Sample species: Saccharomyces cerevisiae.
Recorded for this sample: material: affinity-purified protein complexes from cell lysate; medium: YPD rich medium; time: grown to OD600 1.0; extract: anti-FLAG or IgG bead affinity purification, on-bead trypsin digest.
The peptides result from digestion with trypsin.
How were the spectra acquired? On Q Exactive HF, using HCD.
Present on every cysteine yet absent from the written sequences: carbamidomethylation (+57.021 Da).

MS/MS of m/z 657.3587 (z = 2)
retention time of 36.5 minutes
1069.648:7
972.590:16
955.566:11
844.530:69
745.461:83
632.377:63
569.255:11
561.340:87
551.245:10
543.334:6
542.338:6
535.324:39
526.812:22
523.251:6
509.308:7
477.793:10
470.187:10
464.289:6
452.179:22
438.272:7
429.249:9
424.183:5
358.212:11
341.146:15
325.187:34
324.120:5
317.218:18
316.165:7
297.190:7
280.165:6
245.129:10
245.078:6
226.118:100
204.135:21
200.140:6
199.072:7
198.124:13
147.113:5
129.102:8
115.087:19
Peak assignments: 129.102 is y(1)-H2O | 147.113 is y(1) | 198.124 is int PQ-CO | 204.135 is y(2) | 226.118 is int PQ | 245.078 is b(2) | 245.129 is int PF | 316.165 is int APF | 317.218 is y(3) | 324.120 is b(3)-H2O | 325.187 is int PQV | 341.146 is int DPQ | 358.212 is int PFL | 429.249 is int IAPF | 438.272 is int PQVI | 452.179 is b(4)-H2O | 464.289 is y(4) | 470.187 is b(4) | 509.308 is int PQVIA | 526.812 is y(10)-NH3^2 | 535.324 is y(10)^2 | 551.245 is b(5)-H2O | 561.340 is y(5) | 569.255 is b(5) | 632.377 is y(6) | 745.461 is y(7) | 844.530 is y(8) | 955.566 is y(9)-NH3 | 972.590 is y(9) | 1069.648 is y(10)
Ranking:
  EDPQVIAPFLGK [0.99]
Modified residues: none
Precursor mass error: +0.1 ppm
Cleavages seen: 10 of 11
Neutral mass: 1312.703 Da
Order not shown by the fragments: E1-D2